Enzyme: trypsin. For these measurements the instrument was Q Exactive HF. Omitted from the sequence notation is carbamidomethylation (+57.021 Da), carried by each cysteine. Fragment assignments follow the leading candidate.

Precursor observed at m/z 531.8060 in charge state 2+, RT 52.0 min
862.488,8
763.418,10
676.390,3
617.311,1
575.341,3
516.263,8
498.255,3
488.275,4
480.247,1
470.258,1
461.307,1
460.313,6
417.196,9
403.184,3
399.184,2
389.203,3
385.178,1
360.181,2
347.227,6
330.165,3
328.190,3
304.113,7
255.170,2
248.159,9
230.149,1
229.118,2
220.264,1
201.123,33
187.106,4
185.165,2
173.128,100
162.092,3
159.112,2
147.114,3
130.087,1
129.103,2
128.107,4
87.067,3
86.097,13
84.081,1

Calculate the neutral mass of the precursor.
The expression (m/z − 1.00728) × 2 evaluates to 1061.597 Da.

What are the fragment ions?
147.114: y_1, 248.159: y_2, 347.227: y_3, 460.313: y_4, 575.341: y_5, 676.390: y_6, 763.418: y_7, 862.488: y_8, 201.123: b_2, 488.275: b_5, 129.103: y_1-18, 130.087: y_1-17, 230.149: y_2-18, 470.258: b_5-18, 173.128: a_2, 159.112: internal-VS-28, 187.106: internal-VS, 229.118: internal-DL, 304.113: internal-STD, 330.165: internal-TDL, 403.184: internal-VSTD, 417.196: internal-STDL, 84.081: immonium K-17, 86.097: immonium L/I

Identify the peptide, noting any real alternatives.
SIVSTDLVTK (prob. 99%)

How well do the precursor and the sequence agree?
Since the calculated m/z is 531.8057, the error works out to +0.6 ppm.

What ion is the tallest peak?
The peak at m/z 173.128 is assigned to a_2, which represents the first 2 residues (SI), charge 1+, minus CO.